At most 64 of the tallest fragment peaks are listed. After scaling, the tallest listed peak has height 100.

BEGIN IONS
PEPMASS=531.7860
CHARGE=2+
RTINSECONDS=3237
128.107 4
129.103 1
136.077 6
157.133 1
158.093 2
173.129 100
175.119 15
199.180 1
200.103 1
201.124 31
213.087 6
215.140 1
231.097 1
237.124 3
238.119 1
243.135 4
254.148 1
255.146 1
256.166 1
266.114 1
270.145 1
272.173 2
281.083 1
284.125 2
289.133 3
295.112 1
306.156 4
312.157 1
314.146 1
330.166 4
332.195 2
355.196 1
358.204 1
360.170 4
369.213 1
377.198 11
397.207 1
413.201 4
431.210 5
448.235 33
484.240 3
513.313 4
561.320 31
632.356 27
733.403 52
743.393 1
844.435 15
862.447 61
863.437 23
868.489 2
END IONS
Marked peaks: y1 +R 175.12, y2 +M 306.16, y3 +A 377.20, y4 +A 448.24, y5 +I 561.32, y6 +A 632.36, y7 +T 733.40, y8 +E 862.45, b2 +SL 201.12, b3 +E 330.17, b4 +T 431.21, y1-NH3 158.09, y2-NH3 289.13, y3-NH3 360.17, y7-H2O^2 358.20, y8-H2O 844.44, b3-H2O 312.16, b4-H2O 413.20, b5-H2O 484.24, a2 173.13, int(ET-H2O) 213.09, int(LE-CO) 215.14, int(ET) 231.10, int(LE) 243.14, int(AIA) 256.17
Match: SLETAIAAMR
How sure: 99%
Close rivals: none in contention
Formula: C44H79N13O15S
Calculated monoisotopic mass: 1061.5539 Da
Explained intensity: 86%
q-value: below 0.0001
Organism: Brucella abortus

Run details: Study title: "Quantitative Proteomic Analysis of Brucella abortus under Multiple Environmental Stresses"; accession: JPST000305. Origin (species): Brucella abortus. Proteolysis: trypsin. Run on Q Exactive.